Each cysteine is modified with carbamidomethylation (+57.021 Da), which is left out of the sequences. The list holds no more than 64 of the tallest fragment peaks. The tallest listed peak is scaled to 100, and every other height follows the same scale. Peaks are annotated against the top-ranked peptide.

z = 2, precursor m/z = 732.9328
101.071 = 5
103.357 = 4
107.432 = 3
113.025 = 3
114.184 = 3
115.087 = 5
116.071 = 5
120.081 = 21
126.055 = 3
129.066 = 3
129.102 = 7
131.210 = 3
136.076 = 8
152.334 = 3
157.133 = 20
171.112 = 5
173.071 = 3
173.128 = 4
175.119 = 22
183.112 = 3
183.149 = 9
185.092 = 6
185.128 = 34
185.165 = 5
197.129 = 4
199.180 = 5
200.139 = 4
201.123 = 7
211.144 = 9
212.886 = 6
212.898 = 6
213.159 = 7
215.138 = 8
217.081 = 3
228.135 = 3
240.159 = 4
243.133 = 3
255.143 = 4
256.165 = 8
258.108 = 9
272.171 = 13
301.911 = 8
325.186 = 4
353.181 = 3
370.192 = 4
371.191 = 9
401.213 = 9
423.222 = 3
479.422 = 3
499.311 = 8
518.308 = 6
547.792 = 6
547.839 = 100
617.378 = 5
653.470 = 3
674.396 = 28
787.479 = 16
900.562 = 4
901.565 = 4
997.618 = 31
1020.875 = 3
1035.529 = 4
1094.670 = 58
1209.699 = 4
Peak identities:
| m/z | ion |
|---|---|
| 120.08 | imm F |
| 157.13 | a2 |
| 171.11 | internal-LG |
| 175.12 | y1 |
| 183.15 | internal-PL-CO |
| 185.13 | b2 |
| 197.13 | internal-VP |
| 211.14 | internal-PL |
| 255.14 | y2-NH3 |
| 256.17 | b3 |
| 258.11 | internal-AAD |
| 272.17 | y2 |
| 353.18 | b4-H2O |
| 371.19 | b4 |
| 423.22 | internal-DPPL |
| 499.31 | y9²⁺ |
| 518.31 | y4 |
| 547.84 | y10²⁺ |
| 617.38 | y5 |
| 674.40 | y6 |
| 787.48 | y7 |
| 900.56 | y8 |
| 901.57 | y8 iso1 |
| 997.62 | y9 |
| 1094.67 | y10 |
| 1209.70 | y11 |
Top hit: LAADPPLLGVFVPR
How sure: secure, 99%
Modifications: none; Calculated mass: 1463.8500 Da; Bonds covered: 11 of 13; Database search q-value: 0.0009; Source protein: Bystin (bysl, A0A2B4RFQ4); Residues: 1116-1129; Neutral mass: 1463.851 Da; Residues whose order the peaks leave open: L1-A2, F11-V12

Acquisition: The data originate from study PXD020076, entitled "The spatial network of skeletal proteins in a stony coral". Sample origin: Stylophora pistillata. The sample: material: skeleton (cleaned skeletal powder); treatment: BS3 cross-linking; extract: EDTA-insoluble skeletal organic matrix. enzyme=trypsin. The instrument used was Q Exactive HF.